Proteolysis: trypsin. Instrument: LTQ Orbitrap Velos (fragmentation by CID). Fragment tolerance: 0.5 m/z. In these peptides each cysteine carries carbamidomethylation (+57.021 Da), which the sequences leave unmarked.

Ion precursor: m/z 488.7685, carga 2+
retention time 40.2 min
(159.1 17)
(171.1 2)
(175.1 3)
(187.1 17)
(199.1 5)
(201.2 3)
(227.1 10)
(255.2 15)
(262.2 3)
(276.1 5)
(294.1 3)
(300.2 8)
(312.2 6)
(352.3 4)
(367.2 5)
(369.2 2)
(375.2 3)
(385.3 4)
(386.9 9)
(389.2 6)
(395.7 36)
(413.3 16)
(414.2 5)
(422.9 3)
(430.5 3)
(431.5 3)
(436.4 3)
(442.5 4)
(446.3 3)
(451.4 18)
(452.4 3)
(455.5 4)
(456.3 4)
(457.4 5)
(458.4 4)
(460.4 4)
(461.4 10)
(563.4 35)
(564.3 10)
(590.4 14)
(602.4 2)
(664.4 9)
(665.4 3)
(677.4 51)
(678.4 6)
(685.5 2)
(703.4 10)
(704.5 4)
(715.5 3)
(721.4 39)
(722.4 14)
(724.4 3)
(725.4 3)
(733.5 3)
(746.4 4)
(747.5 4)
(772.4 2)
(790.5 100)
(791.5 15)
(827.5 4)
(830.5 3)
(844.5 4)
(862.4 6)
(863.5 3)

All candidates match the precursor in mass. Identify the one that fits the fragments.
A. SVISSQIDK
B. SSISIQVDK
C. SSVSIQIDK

A, sequence SVISSQIDK.

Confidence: confident, 99%
Interpreted peaks:
mz,ion
159.1,a2
187.1,b2
262.2,y2
300.2,b3
369.2,b4-18
375.2,y3
386.9,y7-18(2+)
395.7,y7(2+)
590.4,y5
602.4,b6
677.4,y6
678.4,y6 13C
715.5,b7
772.4,y7-18
790.5,y7
791.5,y7 13C
830.5,b8